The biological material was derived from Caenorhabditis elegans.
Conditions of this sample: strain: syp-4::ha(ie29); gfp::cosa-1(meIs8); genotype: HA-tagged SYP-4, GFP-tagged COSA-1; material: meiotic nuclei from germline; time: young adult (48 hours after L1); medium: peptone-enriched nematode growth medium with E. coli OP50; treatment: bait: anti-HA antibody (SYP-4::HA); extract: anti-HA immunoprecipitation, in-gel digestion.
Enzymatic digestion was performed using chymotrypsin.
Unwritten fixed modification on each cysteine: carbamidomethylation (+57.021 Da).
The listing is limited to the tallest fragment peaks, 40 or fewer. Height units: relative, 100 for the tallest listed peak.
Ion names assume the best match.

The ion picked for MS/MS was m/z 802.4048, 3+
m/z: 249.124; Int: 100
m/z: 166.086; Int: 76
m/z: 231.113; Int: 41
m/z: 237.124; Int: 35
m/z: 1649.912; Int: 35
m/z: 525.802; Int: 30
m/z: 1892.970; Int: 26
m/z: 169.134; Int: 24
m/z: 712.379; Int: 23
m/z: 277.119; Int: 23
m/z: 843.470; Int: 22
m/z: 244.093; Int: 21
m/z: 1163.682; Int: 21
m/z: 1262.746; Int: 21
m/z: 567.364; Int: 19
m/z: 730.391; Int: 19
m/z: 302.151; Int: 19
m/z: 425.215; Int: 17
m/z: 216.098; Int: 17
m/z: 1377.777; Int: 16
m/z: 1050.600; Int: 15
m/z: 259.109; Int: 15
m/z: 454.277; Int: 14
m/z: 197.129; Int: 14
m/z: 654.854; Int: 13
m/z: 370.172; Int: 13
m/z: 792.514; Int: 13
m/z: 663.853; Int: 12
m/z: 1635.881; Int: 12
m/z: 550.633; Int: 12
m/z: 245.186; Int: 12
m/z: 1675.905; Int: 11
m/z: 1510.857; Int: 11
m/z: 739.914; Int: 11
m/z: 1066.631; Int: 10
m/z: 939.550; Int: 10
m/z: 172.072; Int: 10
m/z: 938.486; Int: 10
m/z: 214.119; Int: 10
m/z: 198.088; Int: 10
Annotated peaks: 166.086 y(1); 237.124 y(2); 277.119 b(2); 730.391 b(6); 843.470 b(7); 663.853 b(11) 2+; 259.109 b(2)-H2O; 712.379 b(6)-H2O; 1050.600 b(9)-H2O; 654.854 b(11)-H2O 2+; 1635.881 b(14)-H2O; 249.124 a(2); 169.134 int(PV-CO); 172.072 int(NG); 197.129 int(PV); 198.088 int(TN-H2O); 216.098 int(TN); 244.093 int(AGD); 454.277 int(PVTR); 567.364 int(PVTRL)
Top candidate: EFPVTRLPKEEIVDTNGAGDAF
Chance of being right: 90%
Modified residues: none | Chemical formula: C107H165N27O36 | Theoretical neutral mass: 2404.1911 Da | Precursor mass error: +0.6 ppm | Cleavages seen: 6 of 21 | Protein: Adenosine kinase (adk-1, Q93934) | Position in protein: 278-299 | Measured neutral mass: 2404.193 Da | Cleavage: one end was not made by the enzyme | Stretches of unproven order: E1-F2, P3-R6, P8-E11, I12-D20